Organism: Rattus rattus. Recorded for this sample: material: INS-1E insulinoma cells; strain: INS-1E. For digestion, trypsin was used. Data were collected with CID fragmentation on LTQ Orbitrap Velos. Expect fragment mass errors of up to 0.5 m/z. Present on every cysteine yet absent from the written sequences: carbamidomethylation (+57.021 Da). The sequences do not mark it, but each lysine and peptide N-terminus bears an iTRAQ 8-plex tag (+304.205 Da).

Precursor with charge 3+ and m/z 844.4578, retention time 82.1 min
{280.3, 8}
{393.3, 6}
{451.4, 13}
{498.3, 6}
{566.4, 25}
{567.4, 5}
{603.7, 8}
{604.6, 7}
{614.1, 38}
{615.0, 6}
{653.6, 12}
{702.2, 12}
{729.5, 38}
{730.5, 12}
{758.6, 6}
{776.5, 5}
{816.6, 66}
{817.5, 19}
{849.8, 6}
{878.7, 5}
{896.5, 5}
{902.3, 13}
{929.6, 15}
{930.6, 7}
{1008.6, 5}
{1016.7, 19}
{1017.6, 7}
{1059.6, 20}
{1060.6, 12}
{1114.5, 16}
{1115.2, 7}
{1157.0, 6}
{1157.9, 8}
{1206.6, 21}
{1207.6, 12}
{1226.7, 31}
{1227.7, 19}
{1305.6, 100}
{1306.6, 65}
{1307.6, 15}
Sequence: EVFDTYFVPISISYDK
Assignment confidence: 99%
Close rivals: n/a
Chemical formula: C106[13C]14H179N23[15N]2O34
Calculated mass: 2530.3457 Da
Error: +2.3 ppm
Cleavages seen: 11 of 15
Protein match: Dihydroxyacetone phosphate acyltransferase (Gnpat, Q9ES71)
Location: 270-285
Measured neutral mass: 2530.352 Da
Residues whose order the peaks leave open: E1-T5
Peak annotations:
y1	451.4
y2	566.4
y3	729.5
y4	816.6
y5	929.6
y6	1016.7
y8	1226.7
y8^2	614.1
b5	896.5
b6	1059.6
b7	1206.6
b8	1305.6
b8^2	653.6
b9^2	702.2
b10^2	758.6
b13^2	902.3
b5-18	878.7
y2 13C	567.4
y3 13C	730.5
y4 13C	817.5
y5 13C	930.6
y6 13C	1017.6
b6 13C	1060.6
b7 13C	1207.6
y8 13C	1227.7
b8 13C	1306.6